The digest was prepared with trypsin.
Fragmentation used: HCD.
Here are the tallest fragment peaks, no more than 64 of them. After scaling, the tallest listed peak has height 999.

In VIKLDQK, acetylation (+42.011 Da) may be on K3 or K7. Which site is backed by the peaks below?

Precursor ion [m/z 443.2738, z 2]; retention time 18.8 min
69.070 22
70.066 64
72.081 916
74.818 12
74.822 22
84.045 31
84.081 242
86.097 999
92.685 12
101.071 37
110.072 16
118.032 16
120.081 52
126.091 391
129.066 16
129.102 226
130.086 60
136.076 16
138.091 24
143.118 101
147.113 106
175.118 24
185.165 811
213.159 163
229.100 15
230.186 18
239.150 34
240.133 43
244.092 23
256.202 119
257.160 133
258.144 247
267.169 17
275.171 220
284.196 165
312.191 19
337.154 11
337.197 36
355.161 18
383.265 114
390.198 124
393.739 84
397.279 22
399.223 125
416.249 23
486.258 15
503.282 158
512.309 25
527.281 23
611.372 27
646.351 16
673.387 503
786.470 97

It is K3, and not K7, that fits y2 at 275.171, y3 at 390.198 and y4 at 503.282. The modification is placed on K3, which gives VIK[Acetyl]LDQK.

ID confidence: 90%
Labelled peaks: {"72.081": "Imm-V", "84.045": "Imm-Q-NH3", "84.081": "Imm-K-NH3", "86.097": "Imm-L/I", "101.071": "Imm-Q", "126.091": "Imm-K(ac)-NH3", "129.102": "y1-H2O", "130.086": "y1-NH3", "143.118": "Imm-K(ac)", "147.113": "y1", "185.165": "a2", "213.159": "b2", "244.092": "internal DQ", "256.202": "internal IK[Acetyl]-CO", "257.160": "y2-H2O", "258.144": "y2-NH3", "275.171": "y2", "284.196": "internal IK[Acetyl]", "337.197": "y5^2", "383.265": "b3", "390.198": "y3", "393.739": "y6^2", "397.279": "internal IK[Acetyl]L", "399.223": "internal K[Acetyl]LD", "486.258": "y4-NH3", "503.282": "y4", "512.309": "internal IK[Acetyl]LD", "527.281": "internal K[Acetyl]LDQ", "611.372": "b5", "673.387": "y5", "786.470": "y6"}